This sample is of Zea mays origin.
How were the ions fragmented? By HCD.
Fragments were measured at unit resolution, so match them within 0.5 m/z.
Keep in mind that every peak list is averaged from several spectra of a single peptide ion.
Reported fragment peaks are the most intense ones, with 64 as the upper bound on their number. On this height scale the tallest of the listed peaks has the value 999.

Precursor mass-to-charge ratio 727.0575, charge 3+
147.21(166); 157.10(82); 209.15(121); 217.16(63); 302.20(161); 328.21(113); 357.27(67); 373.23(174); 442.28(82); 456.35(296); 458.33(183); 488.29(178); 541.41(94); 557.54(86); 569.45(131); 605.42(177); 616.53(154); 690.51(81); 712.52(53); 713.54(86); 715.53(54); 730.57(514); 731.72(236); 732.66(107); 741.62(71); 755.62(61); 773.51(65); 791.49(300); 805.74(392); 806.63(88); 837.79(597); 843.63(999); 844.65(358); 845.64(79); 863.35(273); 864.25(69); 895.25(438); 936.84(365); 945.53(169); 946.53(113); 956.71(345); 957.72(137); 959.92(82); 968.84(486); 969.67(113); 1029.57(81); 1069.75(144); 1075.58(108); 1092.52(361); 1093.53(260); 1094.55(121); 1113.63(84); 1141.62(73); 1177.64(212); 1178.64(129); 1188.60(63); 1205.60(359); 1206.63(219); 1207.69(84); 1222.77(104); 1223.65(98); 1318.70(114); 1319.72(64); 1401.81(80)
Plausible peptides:
- ENFDFRPGM(+15.99)IIINLDLKK, probability 99%
Stretches of unproven order: E1-N2, F5-M9, L14-K17
Fragment ions:
- y7, 843.63
- y14++, 837.79
- y6, 730.57
- y16++, 968.84
- y15++, 895.25
- b9-H2O, 1092.52
- b10-H2O, 1205.60
- y7 13C, 844.65
- y8, 956.71
- b6-H2O, 791.49
- b9-H2O 13C, 1093.53
- y6 13C, 731.72
- b10-H2O 13C, 1206.63
- b4-H2O, 488.29
- b3-H2O, 373.23
- b8-H2O, 945.53
- y1, 147.21
- y5, 616.53
- y9, 1069.75
- y8 13C, 957.72
- b11-H2O, 1318.70
- b8-H2O 13C, 946.53
- y6-NH3, 713.54
- b13-H2O++, 773.51
- y6-H2O, 712.52